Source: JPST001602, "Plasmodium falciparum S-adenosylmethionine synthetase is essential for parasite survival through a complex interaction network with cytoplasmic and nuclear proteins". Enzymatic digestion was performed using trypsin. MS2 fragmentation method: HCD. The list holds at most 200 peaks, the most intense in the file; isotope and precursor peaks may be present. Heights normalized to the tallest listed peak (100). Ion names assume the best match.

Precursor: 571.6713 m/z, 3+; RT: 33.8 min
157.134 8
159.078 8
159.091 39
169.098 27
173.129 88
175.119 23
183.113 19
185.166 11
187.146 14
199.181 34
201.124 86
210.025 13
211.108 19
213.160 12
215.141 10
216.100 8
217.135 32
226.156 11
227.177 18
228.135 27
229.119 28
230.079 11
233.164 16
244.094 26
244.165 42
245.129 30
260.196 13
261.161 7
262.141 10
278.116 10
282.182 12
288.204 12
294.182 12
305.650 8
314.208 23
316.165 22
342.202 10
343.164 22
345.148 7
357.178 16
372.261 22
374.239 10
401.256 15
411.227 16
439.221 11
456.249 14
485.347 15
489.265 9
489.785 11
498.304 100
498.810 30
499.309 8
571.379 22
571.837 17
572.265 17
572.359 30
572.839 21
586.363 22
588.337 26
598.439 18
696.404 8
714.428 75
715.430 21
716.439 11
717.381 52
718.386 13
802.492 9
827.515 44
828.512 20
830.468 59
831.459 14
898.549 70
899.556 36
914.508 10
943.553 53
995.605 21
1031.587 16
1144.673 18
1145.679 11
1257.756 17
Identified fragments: 244.165: y2, 372.261: y3, 485.347: y4, 1031.587: y9, 1144.673: y10, 1257.756: y11, 228.135: b2, 357.178: b3, 456.249: b4, 226.156: y2-H2O, 211.108: b2-NH3, 439.221: b4-NH3, 1145.679: y10 iso1
Match: INEVILDNGFIIKPK (strong)
Elemental formula: C80H133N19O22
Monoisotopic mass: 1711.9873 Da
Error: +2.8 ppm
Bonds covered: 8 of 14
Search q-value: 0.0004
Measured neutral mass: 1711.992 Da
Likely co-fragmented peptide: FPAIQNLALR, 2+, precursor 571.84. Ions: 175.119: y1, 245.129: b2, 288.204: y2, 316.165: b3, 586.363: y5, 714.428: y6, 827.515: y7, 898.549: y8, 995.605: y9